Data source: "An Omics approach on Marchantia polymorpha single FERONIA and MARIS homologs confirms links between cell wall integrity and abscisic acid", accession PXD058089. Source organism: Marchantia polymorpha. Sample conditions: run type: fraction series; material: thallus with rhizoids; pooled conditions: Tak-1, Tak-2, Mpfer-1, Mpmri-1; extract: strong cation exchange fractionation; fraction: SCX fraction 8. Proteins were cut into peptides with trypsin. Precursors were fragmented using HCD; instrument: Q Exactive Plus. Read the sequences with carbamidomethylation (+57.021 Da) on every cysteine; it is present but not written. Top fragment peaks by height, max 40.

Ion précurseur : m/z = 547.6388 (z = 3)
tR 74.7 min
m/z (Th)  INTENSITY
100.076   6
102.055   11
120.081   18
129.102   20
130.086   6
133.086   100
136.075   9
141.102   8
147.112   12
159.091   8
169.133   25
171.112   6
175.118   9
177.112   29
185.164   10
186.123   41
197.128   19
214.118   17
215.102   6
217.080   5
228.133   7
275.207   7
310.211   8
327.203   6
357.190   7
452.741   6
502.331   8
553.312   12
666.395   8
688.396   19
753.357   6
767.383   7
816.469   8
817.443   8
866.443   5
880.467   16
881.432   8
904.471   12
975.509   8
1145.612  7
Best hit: PVLWGLASEGEAGVKK 0.99
Modifications: none
Elemental formula: C75H121N19O22
Monoisotopic mass: 1639.8934 Da
Explained intensity: 40%
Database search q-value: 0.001
Measured neutral mass: 1639.895 Da
Order not fixed by the main ion series: P1-V2, G10-E11, A12-V14
Explained peaks: 102.06 immonium E, 129.10 y1-H2O, 130.09 y1-NH3, 147.11 y1, 159.09 immonium W, 169.13 a2, 197.13 b2, 228.13 internal AGV, 275.21 y2, 310.21 b3, 357.19 internal LWG, 452.74 y9++, 502.33 y5, 553.31 b5, 666.40 b6, 688.40 y7, 817.44 y8, 904.47 y9, 975.51 y10, 1145.61 y12